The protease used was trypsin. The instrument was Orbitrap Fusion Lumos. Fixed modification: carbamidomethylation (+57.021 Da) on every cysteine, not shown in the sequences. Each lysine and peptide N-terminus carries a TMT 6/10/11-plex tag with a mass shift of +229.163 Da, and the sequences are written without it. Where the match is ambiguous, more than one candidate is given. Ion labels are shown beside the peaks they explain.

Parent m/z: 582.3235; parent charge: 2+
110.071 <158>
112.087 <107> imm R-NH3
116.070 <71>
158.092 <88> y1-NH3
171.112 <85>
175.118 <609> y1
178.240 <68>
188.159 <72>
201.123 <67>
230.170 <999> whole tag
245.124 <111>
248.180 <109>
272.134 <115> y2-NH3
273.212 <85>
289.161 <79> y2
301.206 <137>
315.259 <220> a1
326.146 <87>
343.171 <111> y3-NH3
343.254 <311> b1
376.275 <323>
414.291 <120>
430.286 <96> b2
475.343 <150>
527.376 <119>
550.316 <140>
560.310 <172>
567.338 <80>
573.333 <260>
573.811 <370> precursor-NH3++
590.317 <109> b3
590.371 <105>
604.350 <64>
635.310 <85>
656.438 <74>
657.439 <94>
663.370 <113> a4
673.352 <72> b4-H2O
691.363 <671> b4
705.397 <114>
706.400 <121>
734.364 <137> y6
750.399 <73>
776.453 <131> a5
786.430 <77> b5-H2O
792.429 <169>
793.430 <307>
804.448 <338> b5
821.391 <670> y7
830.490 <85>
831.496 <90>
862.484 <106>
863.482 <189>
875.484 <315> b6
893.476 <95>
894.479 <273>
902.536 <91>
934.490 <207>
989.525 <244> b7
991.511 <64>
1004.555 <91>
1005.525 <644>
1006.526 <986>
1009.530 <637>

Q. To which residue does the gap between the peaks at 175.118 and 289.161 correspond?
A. The separation is 114.043, consistent with asparagine (N) at residue mass 114.043.

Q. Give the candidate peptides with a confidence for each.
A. {"ISCTIANR": 0.99}